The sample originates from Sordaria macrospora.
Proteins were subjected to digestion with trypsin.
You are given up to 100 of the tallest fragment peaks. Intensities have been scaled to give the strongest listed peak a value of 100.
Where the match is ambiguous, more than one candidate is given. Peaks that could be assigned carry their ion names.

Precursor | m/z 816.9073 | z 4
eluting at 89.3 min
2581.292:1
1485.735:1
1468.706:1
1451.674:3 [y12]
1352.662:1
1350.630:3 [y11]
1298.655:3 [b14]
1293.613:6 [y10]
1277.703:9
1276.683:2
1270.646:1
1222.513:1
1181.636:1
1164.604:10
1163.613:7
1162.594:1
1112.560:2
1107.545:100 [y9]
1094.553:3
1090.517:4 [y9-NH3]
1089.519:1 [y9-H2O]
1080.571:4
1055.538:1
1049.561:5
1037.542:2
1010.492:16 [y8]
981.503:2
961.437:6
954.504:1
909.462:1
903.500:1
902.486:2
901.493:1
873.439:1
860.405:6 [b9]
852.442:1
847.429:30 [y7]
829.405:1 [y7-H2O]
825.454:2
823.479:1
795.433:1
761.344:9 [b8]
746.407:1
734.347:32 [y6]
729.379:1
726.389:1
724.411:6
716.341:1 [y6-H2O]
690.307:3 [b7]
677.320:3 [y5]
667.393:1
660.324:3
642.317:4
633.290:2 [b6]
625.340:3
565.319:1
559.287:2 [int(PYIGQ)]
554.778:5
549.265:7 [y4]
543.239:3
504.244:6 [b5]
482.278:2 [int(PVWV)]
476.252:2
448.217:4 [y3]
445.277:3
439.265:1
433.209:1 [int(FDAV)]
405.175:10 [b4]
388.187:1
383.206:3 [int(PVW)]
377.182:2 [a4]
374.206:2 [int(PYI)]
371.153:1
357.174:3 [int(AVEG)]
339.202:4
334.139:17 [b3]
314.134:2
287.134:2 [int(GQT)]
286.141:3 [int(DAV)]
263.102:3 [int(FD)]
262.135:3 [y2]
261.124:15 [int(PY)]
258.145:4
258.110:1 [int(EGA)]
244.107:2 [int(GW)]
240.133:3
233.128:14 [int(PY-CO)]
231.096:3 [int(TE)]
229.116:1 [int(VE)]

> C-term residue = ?
K, lysine.

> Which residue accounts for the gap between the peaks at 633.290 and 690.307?
A residue mass of 57.021, that of glycine (G), matches the observed gap of 57.017.

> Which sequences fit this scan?
AFDAVEGAVGGKPVWVTETGWPYIGQTWDK 99%

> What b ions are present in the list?
b3, b4, b5, b6, b7, b8, b9 and b14.